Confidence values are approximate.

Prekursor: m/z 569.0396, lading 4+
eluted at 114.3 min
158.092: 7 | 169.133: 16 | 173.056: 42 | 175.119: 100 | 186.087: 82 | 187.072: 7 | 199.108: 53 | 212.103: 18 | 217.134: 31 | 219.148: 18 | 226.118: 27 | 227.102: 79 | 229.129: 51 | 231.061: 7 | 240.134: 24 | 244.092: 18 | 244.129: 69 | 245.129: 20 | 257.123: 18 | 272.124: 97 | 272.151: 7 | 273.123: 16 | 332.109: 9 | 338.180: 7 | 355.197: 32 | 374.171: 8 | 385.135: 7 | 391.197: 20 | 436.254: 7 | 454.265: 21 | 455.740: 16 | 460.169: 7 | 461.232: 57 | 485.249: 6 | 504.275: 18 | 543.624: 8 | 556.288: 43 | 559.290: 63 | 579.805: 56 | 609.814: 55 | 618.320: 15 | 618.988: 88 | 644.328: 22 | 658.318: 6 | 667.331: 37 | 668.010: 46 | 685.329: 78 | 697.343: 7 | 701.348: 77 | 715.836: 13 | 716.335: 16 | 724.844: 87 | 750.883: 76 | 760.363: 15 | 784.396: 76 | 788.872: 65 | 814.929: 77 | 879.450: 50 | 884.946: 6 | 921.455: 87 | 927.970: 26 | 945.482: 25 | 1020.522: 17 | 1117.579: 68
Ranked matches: {"DGVFPEKVNEGRPMVNTIDR": "very strong, 99%"}
Calculated mass: 2272.1270 Da | Precursor mass error: +1.0 ppm | Bonds covered: 13 of 19 | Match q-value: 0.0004 | Measured neutral mass: 2272.129 Da
Ions assigned:
y1: 175.119
b3: 272.124
y16^3: 618.988
y14^2: 814.929
y12^2: 701.348
y13^2: 750.883
a3: 244.129
y10^2: 579.805
y15^2: 879.450
y17^3: 668.010
b2: 173.056
int. PEK: 355.197
y16^2: 927.970
y8: 945.482
y11^2: 644.328
int. PEKV: 454.265
y4: 504.275
y5: 618.320
y14^3: 543.624
int. FPE: 374.171
y1-NH3: 158.092

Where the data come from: The sample comes from Phormidium sp. OSCR. Cell pellets lysed in SDT buffer with bead beating and heating; FASP tryptic digestion; nanoLC on 50 cm PepMap C18 column, 260 min gradient, Q Exactive Plus Orbitrap; 13C/12C of peptides by Calis-p. The sample: material: cell pellet; treatment: 13C-bicarbonate (2% 13C); setting: stirred photobioreactor, 16:8 h light:dark. The proteins were cleaved with trypsin. Acquired with HCD fragmentation.